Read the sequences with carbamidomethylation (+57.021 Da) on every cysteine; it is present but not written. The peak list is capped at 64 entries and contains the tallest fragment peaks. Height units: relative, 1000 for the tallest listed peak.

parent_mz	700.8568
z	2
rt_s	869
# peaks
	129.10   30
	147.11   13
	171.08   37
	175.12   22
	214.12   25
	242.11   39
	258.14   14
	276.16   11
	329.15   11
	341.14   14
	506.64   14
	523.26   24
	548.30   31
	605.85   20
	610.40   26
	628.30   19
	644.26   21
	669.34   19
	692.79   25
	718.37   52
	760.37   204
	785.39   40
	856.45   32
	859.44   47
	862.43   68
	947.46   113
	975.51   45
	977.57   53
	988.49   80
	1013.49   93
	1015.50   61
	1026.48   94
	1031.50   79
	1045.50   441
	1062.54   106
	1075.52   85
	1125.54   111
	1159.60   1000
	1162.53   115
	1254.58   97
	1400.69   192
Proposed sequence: [Formyl]-AAAPSISRDEVEK (80%)
Neutral mass: 1399.699 Da
Matched peaks: 129.10 is y1-H2O; 147.11 is y1; 171.08 is b2; 214.12 is a3; 242.11 is b3; 258.14 is y2-H2O; 276.16 is y2; 523.26 is y9-NH3²⁺; 862.43 is y7; 975.51 is y8; 1026.48 is b10; 1062.54 is y9; 1125.54 is b11; 1159.60 is y10

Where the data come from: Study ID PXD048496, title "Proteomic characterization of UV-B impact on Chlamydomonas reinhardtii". Species sampled: Chlamydomonas reinhardtii. Conditions of this sample: material: cells, membrane-enriched pellet; treatment: UV-B; time: 16 h; medium: High Salt Medium. The digestion used trypsin. Mass spectrometer: Q Exactive HF.